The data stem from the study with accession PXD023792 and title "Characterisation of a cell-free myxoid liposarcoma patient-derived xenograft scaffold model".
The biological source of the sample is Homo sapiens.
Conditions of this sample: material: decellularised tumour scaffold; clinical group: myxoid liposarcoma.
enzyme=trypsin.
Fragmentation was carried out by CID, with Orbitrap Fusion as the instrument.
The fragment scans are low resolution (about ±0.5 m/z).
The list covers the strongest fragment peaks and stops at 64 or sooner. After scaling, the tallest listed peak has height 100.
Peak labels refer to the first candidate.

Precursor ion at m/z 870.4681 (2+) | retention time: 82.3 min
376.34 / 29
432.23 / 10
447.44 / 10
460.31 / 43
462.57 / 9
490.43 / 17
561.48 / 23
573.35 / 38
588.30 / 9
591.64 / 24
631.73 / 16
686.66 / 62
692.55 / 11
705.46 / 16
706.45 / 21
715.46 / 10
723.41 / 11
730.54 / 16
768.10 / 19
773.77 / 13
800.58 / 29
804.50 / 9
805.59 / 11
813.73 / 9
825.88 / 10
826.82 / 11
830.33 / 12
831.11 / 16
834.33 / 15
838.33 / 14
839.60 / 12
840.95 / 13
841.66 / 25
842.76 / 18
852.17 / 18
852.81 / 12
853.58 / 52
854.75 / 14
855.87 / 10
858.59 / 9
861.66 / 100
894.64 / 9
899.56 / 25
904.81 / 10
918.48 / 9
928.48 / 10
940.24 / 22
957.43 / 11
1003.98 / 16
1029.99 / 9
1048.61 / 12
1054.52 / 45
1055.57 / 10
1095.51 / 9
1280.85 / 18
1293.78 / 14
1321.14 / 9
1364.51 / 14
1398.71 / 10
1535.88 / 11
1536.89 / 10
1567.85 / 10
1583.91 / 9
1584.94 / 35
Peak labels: 376.34 -> y1+; 432.23 -> a2+; 447.44 -> y2+; 460.31 -> b2+; 561.48 -> y3+; 573.35 -> b3+; 686.66 -> b4+; 692.55 -> y4+; 705.46 -> y10++; 800.58 -> b5+; 841.66 -> y5+; 861.66 -> precursor-H2O++; 899.56 -> b6+; 1048.61 -> b7+; 1054.52 -> y7+; 1055.57 -> y7+ iso1; 1280.85 -> y9+; 1293.78 -> b9+; 1364.51 -> b10+
Putative peptide: (+229.16)-TELLNVC(+45.99)MNAK(+229.16) (secure, 99%)
PTMs: a TMT 6/10/11-plex tag on the N-terminus, methylthio (MMTS) blocking on C7 and a TMT 6/10/11-plex tag on K11; Formula: C68[13C]8H132N16[15N]2O21S3; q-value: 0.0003; Protein's organism: Homo sapiens; Neutral mass: 1738.922 Da; Order not fixed by the main ion series: none